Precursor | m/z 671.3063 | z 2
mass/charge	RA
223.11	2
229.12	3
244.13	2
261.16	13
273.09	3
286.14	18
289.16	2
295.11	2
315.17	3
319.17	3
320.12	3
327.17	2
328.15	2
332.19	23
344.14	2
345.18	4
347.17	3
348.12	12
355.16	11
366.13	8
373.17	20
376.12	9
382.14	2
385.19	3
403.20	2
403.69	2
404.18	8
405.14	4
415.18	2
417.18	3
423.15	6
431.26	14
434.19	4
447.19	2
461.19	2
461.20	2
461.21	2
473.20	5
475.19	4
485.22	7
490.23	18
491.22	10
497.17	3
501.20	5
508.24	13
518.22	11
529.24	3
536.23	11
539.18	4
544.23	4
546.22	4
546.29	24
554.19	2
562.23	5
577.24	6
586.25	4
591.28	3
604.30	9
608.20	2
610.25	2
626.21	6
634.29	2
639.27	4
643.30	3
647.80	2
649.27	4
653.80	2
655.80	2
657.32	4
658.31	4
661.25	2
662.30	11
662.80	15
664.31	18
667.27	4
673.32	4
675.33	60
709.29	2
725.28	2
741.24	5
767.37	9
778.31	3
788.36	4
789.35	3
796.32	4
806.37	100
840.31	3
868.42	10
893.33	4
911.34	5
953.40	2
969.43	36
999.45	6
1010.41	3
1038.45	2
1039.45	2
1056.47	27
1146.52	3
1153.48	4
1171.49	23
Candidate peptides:
1. GLDSYMEDVANK	confident
Molecular formula: C56H88N14O22S
Theoretical neutral mass: 1340.5918 Da
Error: +4.6 ppm
Share of listed intensity explained: 71%
Bond coverage: 9 of 11
Organism: Phocaeicola dorei
Neutral mass: 1340.598 Da
Explained peaks:
- 229.12: LD internal
- 244.13: y2-NH3
- 261.16: y2
- 286.14: b3
- 295.11: YM internal
- 315.17: y3-NH3
- 332.19: y3
- 344.14: EDV internal
- 345.18: a4
- 348.12: DSY-H2O internal
- 355.16: b4-H2O
- 366.13: DSY internal
- 373.17: b4
- 376.12: MED internal
- 382.14: SYM internal
- 403.69: y7^2+
- 415.18: EDVA internal
- 431.26: y4
- 475.19: MEDV internal
- 485.22: y8^2+
- 497.17: DSYM internal
- 508.24: a5
- 518.22: b5-H2O
- 536.23: b5
- 539.18: YMED internal
- 546.29: y5
- 577.24: y10-H2O^2+
- 586.25: y10^2+
- 649.27: b6-H2O
- 657.32: y6-H2O
- 662.30: precursor-H2O^2+
- 662.80: precursor-H2O^2+ iso1
- 667.27: b6
- 675.33: y6
- 778.31: b7-H2O
- 788.36: y7-H2O
- 789.35: y7-NH3
- 796.32: b7
- 806.37: y7
- 893.33: b8-H2O
- 911.34: b8
- 969.43: y8
- 1010.41: b9
- 1038.45: y9-H2O
- 1039.45: y9-H2O iso1
- 1056.47: y9
- 1153.48: y10-H2O
- 1171.49: y10

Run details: Sample from Phocaeicola dorei CL02T00C15. Experimental condition: strain: CL02T00C15; medium: SAB+ broth. Protease: trypsin. Instrument used: timsTOF Pro.